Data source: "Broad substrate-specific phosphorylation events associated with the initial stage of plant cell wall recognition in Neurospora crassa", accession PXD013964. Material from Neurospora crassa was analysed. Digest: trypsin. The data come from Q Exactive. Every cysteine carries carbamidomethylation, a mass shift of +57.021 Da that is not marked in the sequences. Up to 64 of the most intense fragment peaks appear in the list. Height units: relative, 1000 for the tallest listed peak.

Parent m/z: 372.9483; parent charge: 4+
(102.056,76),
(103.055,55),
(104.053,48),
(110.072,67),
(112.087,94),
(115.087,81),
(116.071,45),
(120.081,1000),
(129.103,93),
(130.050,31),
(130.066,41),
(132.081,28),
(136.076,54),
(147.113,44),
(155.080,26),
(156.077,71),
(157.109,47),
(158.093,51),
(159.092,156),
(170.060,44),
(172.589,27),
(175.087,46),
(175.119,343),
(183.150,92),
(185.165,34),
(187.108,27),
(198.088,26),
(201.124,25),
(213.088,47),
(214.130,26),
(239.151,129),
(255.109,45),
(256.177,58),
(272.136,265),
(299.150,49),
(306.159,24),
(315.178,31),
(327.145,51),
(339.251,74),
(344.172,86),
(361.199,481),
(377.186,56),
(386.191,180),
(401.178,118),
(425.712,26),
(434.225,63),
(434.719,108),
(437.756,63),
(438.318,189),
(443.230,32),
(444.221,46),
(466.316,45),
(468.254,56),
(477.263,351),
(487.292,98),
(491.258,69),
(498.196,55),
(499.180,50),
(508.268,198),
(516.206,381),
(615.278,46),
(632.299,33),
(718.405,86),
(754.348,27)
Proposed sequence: RDEDVRPIFWR, confident
Modified residues: none; Calculated mass: 1487.7633 Da; Share of listed intensity explained: 67%; Bond coverage: 9 of 10; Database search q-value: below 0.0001; Source protein: Methylenetetrahydrofolate reductase 1 (NCU07690, Q7S830); Protein positions: 316-326; Organism: Neurospora crassa; Order not shown by the fragments: R1-D2
Ion assignments: {"120.08": "imm(F)", "361.20": "y2", "516.21": "b4", "175.12": "y1", "272.14": "b2", "508.27": "y3", "386.19": "b6^2", "159.09": "imm(W)", "401.18": "b3", "434.72": "b7^2", "487.29": "y7^2", "112.09": "imm(R-NH3)", "344.17": "y2-NH3", "718.41": "y5", "102.06": "imm(E)", "491.26": "b8^2", "437.76": "y6^2", "256.18": "internal-VR", "377.19": "b6-H2O^2", "468.25": "internal-DVRP", "498.20": "b4-H2O", "158.09": "y1-NH3", "499.18": "b4-NH3", "157.11": "y1-H2O", "615.28": "b5", "255.11": "b2-NH3", "466.32": "internal-VRPI", "172.59": "y2-NH3^2", "754.35": "b6-NH3", "425.71": "b7-H2O^2"}